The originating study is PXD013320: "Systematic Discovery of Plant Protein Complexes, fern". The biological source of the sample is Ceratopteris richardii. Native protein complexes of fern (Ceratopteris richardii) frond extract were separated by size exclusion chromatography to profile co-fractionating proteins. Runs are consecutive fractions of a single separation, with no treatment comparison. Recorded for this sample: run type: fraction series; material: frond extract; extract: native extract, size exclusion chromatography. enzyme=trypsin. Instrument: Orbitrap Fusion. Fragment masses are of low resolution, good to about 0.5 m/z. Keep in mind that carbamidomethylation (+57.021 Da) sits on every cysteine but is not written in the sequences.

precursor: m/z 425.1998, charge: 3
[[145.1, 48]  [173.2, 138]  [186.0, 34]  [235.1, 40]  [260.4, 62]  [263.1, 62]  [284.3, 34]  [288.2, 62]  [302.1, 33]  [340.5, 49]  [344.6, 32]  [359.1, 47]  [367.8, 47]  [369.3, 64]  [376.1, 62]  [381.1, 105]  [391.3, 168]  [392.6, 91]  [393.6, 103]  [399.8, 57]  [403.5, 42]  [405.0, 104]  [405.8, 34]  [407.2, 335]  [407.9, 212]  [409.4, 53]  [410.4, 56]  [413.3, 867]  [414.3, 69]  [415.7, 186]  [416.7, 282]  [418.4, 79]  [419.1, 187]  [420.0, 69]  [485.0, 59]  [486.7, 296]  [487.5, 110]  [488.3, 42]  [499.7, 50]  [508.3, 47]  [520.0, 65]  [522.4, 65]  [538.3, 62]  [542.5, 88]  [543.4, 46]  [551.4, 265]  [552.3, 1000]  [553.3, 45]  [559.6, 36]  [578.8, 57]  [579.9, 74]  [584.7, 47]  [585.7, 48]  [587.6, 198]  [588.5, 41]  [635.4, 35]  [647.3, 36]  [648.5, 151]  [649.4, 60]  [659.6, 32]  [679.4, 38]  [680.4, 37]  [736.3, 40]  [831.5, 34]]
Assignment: DGESHLDTMLR
Match confidence: near certain, 99%
Mods: none
Formula: C51H84N16O20S
Error: +0.6 ppm
Bond coverage: 5 of 10
Organism: Ceratopteris richardii
Precursor neutral mass: 1272.578 Da
Residues the ladder does not order: D1-G2, S4-D7, L10-R11
Peak identities:
173.2	b2
288.2	y2
302.1	b3
419.1	y3
420.0	y3 M+1
486.7	y8++
520.0	y4
551.4	y9++